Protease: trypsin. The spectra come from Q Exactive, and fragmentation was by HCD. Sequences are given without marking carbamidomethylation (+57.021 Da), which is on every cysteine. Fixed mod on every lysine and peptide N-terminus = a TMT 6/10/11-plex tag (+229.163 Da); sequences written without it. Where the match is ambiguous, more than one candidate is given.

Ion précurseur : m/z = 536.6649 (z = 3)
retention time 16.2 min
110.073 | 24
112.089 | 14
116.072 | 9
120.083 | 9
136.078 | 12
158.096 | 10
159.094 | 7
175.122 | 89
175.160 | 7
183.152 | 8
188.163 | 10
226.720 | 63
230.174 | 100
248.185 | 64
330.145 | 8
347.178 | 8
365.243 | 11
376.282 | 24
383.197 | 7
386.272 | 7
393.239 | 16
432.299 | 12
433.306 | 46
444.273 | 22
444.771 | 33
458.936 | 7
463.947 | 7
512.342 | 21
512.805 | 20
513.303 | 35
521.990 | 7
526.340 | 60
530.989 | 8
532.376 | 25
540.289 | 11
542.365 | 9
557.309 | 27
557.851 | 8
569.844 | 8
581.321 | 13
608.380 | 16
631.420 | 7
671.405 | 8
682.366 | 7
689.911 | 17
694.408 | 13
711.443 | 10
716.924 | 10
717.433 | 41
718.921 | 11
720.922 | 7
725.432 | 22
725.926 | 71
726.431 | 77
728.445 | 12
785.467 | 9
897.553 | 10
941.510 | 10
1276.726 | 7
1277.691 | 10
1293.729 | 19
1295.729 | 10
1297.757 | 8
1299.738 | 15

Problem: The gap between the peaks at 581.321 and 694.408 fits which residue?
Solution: They sit 113.087 apart, and that matches leucine or isoleucine (L/I) (residue mass 113.084).

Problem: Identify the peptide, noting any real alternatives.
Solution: YTSIKPLGDR
Estimated probability: 99%
Also possible: -

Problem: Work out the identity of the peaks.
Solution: 112.089 (R-NH3 immonium) | 136.078 (Y immonium) | 158.096 (y1-NH3) | 175.122 (y1) | 230.174 (intact tag) | 330.145 (y3-NH3) | 347.178 (y3) | 365.243 (a1) | 383.197 (int(PLGD)) | 393.239 (b1) | 526.340 (b5^2) | 530.989 (p-NH3^3) | 540.289 (y5-NH3) | 557.309 (y5) | 557.851 (y8^2) | 581.321 (b3) | 608.380 (y9^2) | 694.408 (b4) | 717.433 (b9^2) | 897.553 (y6-NH3)